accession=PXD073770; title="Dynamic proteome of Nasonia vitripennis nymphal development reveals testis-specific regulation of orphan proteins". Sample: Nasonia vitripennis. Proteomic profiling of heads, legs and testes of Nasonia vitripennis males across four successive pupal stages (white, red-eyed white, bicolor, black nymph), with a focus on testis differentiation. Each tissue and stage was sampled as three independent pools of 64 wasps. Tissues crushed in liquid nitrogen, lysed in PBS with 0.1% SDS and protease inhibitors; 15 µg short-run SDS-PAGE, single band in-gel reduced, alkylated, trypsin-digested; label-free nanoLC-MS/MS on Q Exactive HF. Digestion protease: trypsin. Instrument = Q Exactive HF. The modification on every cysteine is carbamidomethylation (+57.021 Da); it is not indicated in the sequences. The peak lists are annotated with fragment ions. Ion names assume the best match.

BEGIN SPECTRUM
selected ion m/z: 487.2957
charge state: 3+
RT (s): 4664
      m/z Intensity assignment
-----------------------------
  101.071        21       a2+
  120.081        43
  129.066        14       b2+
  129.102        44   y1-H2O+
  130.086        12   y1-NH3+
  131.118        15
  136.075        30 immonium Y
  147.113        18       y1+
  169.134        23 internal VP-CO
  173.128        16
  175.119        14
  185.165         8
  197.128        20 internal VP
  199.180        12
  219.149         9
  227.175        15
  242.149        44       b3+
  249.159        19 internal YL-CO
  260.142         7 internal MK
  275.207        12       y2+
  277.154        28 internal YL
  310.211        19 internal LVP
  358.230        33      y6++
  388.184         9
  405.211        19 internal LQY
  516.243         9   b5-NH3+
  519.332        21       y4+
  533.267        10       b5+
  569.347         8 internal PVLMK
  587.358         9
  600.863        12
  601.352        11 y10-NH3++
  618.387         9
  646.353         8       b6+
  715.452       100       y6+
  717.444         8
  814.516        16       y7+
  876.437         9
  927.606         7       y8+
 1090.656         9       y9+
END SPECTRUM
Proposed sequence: GALQYLVPVLMKK, 99%
Chemical formula: C69H118N16O16S | Precursor mass error: +1.4 ppm | Precursor neutral mass: 1458.865 Da